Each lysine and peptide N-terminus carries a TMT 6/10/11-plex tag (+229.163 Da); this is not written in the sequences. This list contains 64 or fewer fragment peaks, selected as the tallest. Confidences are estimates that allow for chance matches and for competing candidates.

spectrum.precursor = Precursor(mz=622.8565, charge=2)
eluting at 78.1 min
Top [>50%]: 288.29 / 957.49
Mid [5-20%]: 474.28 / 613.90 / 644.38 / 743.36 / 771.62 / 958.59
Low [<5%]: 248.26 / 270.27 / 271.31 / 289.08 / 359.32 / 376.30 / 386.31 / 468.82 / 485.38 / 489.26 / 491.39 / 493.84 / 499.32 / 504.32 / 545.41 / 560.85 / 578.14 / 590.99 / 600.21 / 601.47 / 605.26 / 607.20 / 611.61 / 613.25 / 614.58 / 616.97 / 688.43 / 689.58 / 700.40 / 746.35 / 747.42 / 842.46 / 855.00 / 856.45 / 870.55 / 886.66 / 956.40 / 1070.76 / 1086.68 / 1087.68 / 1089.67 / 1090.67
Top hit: EDAVVVDLR
Match confidence: confident
Chemical formula: C51[13C]4H94N13[15N]O18 | Calculated monoisotopic mass: 1243.6975 Da | Share of listed intensity explained: 78% | Cleavages seen: 6 of 8 | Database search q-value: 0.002 | Order not shown by the fragments: E1-D2, L8-R9
Peaks accounted for:
- y2-NH3+, 271.31
- y2+, 288.29
- b2+, 474.28
- b3+, 545.41
- y5+, 601.47
- prec-H2O++, 613.90
- b4+, 644.38
- b5+, 743.36
- y7+, 771.62
- b6+, 842.46
- b7+, 957.49
- b7+ isotope, 958.59

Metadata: Cleavage enzyme: trypsin. Measured on Orbitrap Fusion Lumos (CID). Fragment tolerance: 0.5 m/z.